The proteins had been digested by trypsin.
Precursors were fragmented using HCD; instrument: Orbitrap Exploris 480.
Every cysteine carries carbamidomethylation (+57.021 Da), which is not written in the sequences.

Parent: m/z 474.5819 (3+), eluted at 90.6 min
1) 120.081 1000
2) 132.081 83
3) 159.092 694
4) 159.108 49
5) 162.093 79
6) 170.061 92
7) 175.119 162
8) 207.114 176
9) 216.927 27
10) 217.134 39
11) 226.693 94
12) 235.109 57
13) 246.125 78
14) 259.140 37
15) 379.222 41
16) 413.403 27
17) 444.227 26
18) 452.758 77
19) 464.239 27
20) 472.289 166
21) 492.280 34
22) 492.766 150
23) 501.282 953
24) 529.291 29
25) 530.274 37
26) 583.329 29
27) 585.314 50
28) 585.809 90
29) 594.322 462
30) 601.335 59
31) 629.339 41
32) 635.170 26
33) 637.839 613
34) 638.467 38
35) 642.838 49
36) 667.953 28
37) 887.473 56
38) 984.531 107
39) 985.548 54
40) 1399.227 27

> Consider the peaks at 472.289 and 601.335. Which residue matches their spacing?
A residue mass of 129.043, that of glutamate (E), matches the observed gap of 129.046.

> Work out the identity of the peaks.
175.119 (y1) | 472.289 (y4) | 601.335 (y5) | 379.222 (y6(2+)) | 452.758 (y7(2+)) | 501.282 (y8(2+)) | 594.322 (y9(2+)) | 637.839 (y10(2+)) | 235.109 (b2) | 259.140 (y2-NH3) | 887.473 (y7-NH3) | 984.531 (y8-NH3) | 492.280 (y8-H2O(2+)) | 492.766 (y8-NH3(2+)) | 585.314 (y9-H2O(2+)) | 585.809 (y9-NH3(2+)) | 207.114 (a2) | 530.274 (int(PFRE)) | 120.081 (imm F) | 159.092 (imm W)

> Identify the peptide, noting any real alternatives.
1. FSWPFREPVTR | 99%

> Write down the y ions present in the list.
y1, y4, y5, y6, y7, y8, y9 and y10.